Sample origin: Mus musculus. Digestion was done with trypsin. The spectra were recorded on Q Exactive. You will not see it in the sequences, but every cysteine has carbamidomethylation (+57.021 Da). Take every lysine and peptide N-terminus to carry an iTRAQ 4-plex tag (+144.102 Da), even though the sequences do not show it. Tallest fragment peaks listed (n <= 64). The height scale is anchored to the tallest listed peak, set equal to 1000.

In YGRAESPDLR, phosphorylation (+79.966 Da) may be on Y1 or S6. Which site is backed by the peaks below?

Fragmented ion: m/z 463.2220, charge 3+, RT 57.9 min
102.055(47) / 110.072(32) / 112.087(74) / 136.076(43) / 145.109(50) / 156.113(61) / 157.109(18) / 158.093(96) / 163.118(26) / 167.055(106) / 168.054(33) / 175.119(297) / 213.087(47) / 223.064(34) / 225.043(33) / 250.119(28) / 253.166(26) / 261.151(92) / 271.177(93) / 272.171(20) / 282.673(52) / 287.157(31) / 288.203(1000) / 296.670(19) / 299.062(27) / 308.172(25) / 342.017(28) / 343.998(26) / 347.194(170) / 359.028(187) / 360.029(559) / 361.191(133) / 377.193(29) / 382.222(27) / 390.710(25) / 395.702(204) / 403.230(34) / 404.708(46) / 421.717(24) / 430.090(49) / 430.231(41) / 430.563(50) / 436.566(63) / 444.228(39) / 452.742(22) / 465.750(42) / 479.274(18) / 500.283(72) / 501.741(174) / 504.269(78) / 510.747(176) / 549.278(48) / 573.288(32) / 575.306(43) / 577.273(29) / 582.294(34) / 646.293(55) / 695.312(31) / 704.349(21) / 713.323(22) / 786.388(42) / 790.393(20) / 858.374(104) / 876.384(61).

The site is S6: YGRAES[+79.9663]PDLR. The fragment evidence, b3++ at 261.151, b1 at 308.172 and b5++ at 361.191, agrees with S6 but not with Y1.

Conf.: high
Peak labels: Imm-E at 102.055, Imm-R-NH3 at 112.087, Imm-Y at 136.076, intact tag at 145.109, y1-H2O at 157.109, y1-NH3 at 158.093, y1 at 175.119, internal-PD at 213.087, b3++ at 261.151, y2-NH3 at 271.177, y2 at 288.203, b4++ at 296.670, b1 at 308.172, b5++ at 361.191, b6-H3PO4++ at 395.702, y3 at 403.230, parent-H3PO4+++ at 430.563, b7-H3PO4++ at 444.228, y4 at 500.283, b8-H3PO4++ at 501.741, b3-NH3 at 504.269, b4-NH3 at 575.306, b5-NH3 at 704.349, b6-H3PO4 at 790.393